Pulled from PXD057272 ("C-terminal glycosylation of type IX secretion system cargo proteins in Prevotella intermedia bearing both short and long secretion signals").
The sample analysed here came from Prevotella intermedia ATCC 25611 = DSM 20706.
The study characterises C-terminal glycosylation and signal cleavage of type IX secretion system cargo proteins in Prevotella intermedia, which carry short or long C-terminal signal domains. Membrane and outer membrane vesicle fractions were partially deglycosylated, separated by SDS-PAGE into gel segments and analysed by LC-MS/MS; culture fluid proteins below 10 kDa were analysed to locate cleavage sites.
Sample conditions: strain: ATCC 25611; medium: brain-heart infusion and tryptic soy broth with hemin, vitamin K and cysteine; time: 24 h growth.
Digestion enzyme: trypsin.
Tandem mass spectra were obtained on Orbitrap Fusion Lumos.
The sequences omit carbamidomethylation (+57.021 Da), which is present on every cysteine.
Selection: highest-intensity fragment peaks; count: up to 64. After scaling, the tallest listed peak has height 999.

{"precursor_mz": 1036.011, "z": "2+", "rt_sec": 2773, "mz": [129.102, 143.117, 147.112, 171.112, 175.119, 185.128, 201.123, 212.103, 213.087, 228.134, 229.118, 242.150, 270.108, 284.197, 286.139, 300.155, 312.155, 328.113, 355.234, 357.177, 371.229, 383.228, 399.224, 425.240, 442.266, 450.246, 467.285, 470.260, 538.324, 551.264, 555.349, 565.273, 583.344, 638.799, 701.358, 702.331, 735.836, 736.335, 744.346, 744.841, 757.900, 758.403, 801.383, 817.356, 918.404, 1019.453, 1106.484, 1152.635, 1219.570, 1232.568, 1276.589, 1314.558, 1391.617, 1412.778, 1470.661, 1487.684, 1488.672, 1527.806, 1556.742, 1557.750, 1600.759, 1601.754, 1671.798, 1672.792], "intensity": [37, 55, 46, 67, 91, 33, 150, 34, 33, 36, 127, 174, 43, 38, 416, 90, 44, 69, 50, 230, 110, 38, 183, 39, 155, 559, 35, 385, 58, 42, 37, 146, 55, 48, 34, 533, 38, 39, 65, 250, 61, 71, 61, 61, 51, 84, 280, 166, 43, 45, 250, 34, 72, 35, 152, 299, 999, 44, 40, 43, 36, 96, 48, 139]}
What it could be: {"DIGIALPN(+0.98)GISTTDHDGFAR": "high"}
Modified residues: deamidation on N8
Elemental formula: C89H139N25O32
Explained intensity: 77%
Backbone bonds with an ion: 16 of 19
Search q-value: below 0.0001
Annotated peaks: 143.117 is int IG-CO; 171.112 is int IG; 175.119 is y1+; 185.128 is int IA; 201.123 is a2+; 213.087 is int PN(+0.98); 229.118 is b2+; 242.150 is int GIA; 270.108 is int PN(+0.98)G; 284.197 is int IGI; 286.139 is b3+; 355.234 is int IGIA; 371.229 is a4+; 399.224 is b4+; 442.266 is a5+; 450.246 is y4+; 470.260 is b5+; 555.349 is a6+; 565.273 is y5+; 583.344 is b6+; 638.799 is y12++; 702.331 is y6+; 735.836 is y14-H2O++; 736.335 is y14-H2O++ isotope; 744.841 is y14++; 801.383 is y15++; 817.356 is y7+; 918.404 is y8+; 1019.453 is y9+; 1106.484 is y10+; 1219.570 is y11+; 1276.589 is y12+; 1391.617 is y13+; 1470.661 is y14-H2O+; 1488.672 is y14+; 1601.754 is y15+; 1672.792 is y16+